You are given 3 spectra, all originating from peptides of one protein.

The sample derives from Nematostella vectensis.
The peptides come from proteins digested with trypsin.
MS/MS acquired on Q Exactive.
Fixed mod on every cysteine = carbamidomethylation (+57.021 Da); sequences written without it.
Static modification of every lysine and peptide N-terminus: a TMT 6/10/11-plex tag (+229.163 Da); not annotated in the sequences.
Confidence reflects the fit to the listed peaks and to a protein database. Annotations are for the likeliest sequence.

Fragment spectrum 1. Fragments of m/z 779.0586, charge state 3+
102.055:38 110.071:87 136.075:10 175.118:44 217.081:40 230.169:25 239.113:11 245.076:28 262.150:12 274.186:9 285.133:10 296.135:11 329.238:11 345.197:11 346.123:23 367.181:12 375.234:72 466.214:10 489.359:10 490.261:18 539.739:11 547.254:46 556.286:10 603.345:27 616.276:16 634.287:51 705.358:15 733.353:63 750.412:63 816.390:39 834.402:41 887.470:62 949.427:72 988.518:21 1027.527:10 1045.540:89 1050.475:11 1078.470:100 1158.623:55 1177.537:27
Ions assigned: 175.118 (y1); 262.150 (y2); 375.234 (y3); 490.261 (y4); 603.345 (y5); 750.412 (y6); 887.470 (y7); 988.518 (y8); 1045.540 (y9); 1158.623 (y10); 345.197 (b1); 547.254 (b3); 634.287 (b4); 733.353 (b5); 834.402 (b6); 949.427 (b7); 1078.470 (b8); 1177.537 (b9); 1027.527 (y9-H2O); 616.276 (b4-H2O); 816.390 (b6-H2O); 705.358 (a5); 1050.475 (a8); 217.081 (internal TD); 239.113 (internal TH); 245.076 (internal DE); 285.133 (internal HF); 296.135 (internal GTH); 346.123 (internal TDE); 102.055 (immonium E); 110.071 (immonium H); 230.169 (whole tag)
Rank 1: DSDSVTDEVIGTHFIDLSR (very high, 99%)

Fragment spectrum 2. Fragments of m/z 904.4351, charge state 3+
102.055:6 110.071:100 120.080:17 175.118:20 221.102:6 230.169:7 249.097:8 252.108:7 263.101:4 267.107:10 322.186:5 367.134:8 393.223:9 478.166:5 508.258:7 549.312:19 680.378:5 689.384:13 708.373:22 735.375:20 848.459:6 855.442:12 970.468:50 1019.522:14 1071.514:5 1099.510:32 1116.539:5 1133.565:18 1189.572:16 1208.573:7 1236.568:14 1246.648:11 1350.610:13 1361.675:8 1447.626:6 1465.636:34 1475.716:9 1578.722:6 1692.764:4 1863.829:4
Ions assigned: 175.118 (y1); 322.186 (y2); 393.223 (y3); 549.312 (y5); 735.375 (y7); 848.459 (y8); 1019.522 (y10); 1133.565 (y11); 1246.648 (y12); 1361.675 (y13); 1475.716 (y14); 508.258 (b2); 708.373 (b4); 855.442 (b5); 970.468 (b6); 1099.510 (b7); 1236.568 (b8); 1350.610 (b9); 1465.636 (b10); 1578.722 (b11); 1692.764 (b12); 1863.829 (b14); 1116.539 (y11-NH3); 1447.626 (b10-H2O); 680.378 (a4); 1071.514 (a7); 1208.573 (a8); 249.097 (internal EH-H2O); 252.108 (internal HN); 263.101 (internal FD); 267.107 (internal EH); 367.134 (internal HND); 102.055 (immonium E); 110.071 (immonium H); 120.080 (immonium F); 230.169 (whole tag)
Rank 1: DYSLFDEHNDLNNGLGEGVAFR (very high, 99%)

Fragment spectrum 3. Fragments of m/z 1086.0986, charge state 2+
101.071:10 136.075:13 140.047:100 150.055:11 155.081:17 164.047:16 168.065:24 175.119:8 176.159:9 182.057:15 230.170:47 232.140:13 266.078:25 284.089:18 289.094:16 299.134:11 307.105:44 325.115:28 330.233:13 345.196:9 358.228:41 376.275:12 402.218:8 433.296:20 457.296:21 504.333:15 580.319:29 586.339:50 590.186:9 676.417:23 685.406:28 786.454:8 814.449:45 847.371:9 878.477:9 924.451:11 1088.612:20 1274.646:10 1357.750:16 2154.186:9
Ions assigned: 376.275 (y1); 433.296 (y2); 504.333 (y3); 676.417 (y5); 878.477 (y7); 1088.612 (y9); 1357.750 (y12); 358.228 (b1); 457.296 (b2); 586.339 (b3); 685.406 (b4); 814.449 (b5); 330.233 (a1); 786.454 (a5); 101.071 (immonium Q); 230.170 (whole tag)
Rank 1: QVEVEPTAPISDTAAGK (very high, 99%)

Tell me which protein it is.
C2 domain-containing protein (NEMVEDRAFT_v1g86315, A7RLZ1).